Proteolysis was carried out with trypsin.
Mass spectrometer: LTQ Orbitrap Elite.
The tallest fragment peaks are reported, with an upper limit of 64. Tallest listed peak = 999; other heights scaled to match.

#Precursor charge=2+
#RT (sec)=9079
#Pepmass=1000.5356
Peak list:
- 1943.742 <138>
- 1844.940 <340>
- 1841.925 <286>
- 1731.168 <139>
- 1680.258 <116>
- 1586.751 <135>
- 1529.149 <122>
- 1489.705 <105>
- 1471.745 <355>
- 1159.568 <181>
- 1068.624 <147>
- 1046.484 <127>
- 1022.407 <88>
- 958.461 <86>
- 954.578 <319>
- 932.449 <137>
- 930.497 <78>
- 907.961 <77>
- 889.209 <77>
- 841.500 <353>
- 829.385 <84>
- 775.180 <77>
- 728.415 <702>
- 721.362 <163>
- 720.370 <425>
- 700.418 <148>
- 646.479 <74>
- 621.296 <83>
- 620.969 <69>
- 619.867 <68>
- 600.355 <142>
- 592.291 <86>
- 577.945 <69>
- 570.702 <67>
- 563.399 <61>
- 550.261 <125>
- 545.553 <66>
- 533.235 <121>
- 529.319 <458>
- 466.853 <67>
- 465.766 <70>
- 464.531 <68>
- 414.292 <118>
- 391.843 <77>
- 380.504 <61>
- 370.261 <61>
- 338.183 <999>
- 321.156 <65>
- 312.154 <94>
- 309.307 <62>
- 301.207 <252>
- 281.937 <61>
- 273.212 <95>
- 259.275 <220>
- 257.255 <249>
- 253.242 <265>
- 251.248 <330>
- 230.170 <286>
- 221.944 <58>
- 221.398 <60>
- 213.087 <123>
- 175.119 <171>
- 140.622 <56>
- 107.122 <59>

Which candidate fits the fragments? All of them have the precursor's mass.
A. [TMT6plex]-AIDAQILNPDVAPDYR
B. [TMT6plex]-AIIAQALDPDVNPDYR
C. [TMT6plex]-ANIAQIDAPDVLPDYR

[TMT6plex]-AIDAQILNPDVAPDYR, labeled A. The b and y ion matches total 18 for A, 6 for B and 4 for C.

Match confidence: secure, 99%
Fragment ions: y2 = 338.183 | b5 = 728.415 | b3 = 529.319 | y6 = 720.370 | y13 = 1471.745 | b6 = 841.500 | b7 = 954.578 | tag ion = 230.170 | b1 = 301.207 | y10 = 1159.568 | y1 = 175.119 | a5 = 700.418 | b8 = 1068.624 | b4 = 600.355 | y8 = 932.449 | y14 = 1586.751 | y9 = 1046.484 | y4 = 550.261 | internal-PD = 213.087 | y4-NH3 = 533.235 | b2 = 414.292 | a1 = 273.212 | internal-PDV = 312.154 | y5 = 621.296 | y2-NH3 = 321.156